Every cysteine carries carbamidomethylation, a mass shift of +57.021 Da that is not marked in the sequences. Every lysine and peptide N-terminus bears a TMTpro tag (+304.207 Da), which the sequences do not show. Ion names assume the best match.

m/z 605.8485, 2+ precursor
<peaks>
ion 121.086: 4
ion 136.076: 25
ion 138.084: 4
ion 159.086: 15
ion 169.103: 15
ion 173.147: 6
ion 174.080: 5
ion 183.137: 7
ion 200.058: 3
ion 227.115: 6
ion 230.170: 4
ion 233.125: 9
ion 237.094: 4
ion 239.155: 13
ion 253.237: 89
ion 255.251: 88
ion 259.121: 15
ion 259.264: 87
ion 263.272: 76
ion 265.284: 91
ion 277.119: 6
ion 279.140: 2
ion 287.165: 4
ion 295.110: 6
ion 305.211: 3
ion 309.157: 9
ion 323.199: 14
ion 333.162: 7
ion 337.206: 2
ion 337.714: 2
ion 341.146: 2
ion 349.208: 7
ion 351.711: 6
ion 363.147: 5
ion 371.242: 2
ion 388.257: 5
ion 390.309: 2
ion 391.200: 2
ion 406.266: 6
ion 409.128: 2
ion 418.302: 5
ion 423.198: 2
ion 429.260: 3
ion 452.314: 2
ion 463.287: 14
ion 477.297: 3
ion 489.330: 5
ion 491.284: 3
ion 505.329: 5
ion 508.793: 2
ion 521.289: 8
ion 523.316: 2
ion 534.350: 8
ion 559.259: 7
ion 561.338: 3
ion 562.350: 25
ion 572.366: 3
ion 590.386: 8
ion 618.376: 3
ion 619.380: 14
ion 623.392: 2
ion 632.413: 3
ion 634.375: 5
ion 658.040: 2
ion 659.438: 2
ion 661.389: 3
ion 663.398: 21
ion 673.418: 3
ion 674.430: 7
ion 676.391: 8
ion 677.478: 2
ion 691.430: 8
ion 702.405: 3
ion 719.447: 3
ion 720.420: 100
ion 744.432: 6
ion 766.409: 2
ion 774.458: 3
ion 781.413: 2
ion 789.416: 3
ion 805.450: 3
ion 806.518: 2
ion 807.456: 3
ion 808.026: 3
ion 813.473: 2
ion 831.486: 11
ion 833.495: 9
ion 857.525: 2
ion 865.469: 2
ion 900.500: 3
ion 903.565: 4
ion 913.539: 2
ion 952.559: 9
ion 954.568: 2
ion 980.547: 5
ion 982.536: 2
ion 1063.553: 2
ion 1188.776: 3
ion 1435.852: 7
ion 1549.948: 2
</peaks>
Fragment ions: 491.28 = y4+ | 805.45 = y8+ | 406.27 = b1+ | 463.29 = b2+ | 562.35 = b3+ | 663.40 = b4+ | 720.42 = b5+ | 980.55 = b7+ | 702.41 = b5-H2O+ | 534.35 = a3+ | 136.08 = immonium Y
Putative peptide: TGVTGPYVL
Confidence: 0.90
Chemical formula: C50[13C]7H92N10[15N]2O16
Share of listed intensity explained: 20%
Measured neutral mass: 1209.682 Da
Peptide ends: one end was not made by the enzyme

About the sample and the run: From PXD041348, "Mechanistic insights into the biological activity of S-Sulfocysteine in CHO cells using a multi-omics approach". Sample from Cricetulus griseus. Sample conditions: run type: fraction series; strain: CHO-K1 GS; material: cells; extract: tryptic peptides, high pH reversed-phase fraction; fraction: fraction 2. Enzymatic digestion was performed using trypsin. Mass spectrometer used: timsTOF Pro.